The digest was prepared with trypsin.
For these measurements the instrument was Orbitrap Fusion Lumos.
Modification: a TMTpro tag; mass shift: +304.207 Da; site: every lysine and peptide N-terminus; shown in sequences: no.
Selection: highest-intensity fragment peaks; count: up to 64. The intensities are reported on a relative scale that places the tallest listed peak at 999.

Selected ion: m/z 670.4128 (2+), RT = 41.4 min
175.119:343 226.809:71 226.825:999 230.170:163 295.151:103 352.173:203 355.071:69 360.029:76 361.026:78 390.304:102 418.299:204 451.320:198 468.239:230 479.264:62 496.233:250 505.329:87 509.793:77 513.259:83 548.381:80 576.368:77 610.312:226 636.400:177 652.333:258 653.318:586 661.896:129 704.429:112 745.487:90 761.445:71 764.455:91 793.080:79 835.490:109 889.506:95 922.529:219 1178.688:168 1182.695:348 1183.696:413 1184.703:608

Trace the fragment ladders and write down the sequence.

A precursor at m/z 670.4128 with charge 2+ means a neutral mass of 1338.811 Da.

y fragments, read from the C-terminus, starting with one water and one proton (19.018):
y1 451.320: +432.302 = K(+304.21)
y3 636.400: +185.080 = possibly A + N, or G + Q
y4 764.455: +128.055 = Q
y5 835.490: +71.035 = A
y6 922.529: +87.039 = S
The whole peptide (MH+) lies 417.29 above the last y ion, matching L/I with the terminal +304.21

Take a proton (1.007) as the start and read the b series from the N-terminus:
b1 418.299: +417.292 = L/I with the terminal +304.21
b2 505.329: +87.030 = S
b3 576.368: +71.039 = A
b4 704.429: +128.061 = Q
b5 761.445: +57.016 = G
b6 889.506: +128.061 = Q
From the final b ion to the whole peptide (MH+ minus water): 432.30 = K(+304.21)

The peptide that matches is LSAQGQK, with a calculated mass of 1338.812 Da. The mass differences alone cannot distinguish L from I.

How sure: very strong
Ion assignments: a1 = 390.304, b1 = 418.299, y1 = 451.320, b2 = 505.329, b3 = 576.368, y3 = 636.400, precursor-NH3++ = 661.896, b4 = 704.429, b5 = 761.445, y4 = 764.455, y5 = 835.490, b6 = 889.506, y6 = 922.529